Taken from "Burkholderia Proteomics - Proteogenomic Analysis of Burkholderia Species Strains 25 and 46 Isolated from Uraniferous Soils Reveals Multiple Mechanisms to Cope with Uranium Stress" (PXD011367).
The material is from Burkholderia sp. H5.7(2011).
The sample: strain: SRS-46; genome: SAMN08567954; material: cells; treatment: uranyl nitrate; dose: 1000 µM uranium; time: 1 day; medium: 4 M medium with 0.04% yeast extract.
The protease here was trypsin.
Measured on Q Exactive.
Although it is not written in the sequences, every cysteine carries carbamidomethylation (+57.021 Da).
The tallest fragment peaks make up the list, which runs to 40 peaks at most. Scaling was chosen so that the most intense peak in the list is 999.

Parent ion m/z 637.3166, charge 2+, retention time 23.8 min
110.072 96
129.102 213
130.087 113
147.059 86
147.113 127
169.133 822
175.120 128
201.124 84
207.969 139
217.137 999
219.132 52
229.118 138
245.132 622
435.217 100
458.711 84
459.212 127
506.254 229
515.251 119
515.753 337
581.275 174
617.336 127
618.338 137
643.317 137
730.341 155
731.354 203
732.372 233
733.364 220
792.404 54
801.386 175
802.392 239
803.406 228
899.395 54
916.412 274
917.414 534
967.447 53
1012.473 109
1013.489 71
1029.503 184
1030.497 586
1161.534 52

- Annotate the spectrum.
  147.113 (y1 +K), 435.217 (y4 +NSS), 506.254 (y5 +A), 643.317 (y6 +H), 730.341 (y7 +S), 801.386 (y8 +A), 916.412 (y9 +D), 458.711 (y9++), 1029.503 (y10 +I), 515.251 (y10++), 245.132 (b2 +LM), 129.102 (y1-H2O), 130.087 (y1-NH3), 899.395 (y9-NH3), 1012.473 (y10-NH3), 217.137 (a2), 201.124 (ID-CO internal), 229.118 (ID internal), 110.072 (imm(H))

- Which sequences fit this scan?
  LMIDASHANSSK, 99%

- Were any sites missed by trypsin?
  The peptide contains none.

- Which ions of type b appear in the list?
  b2.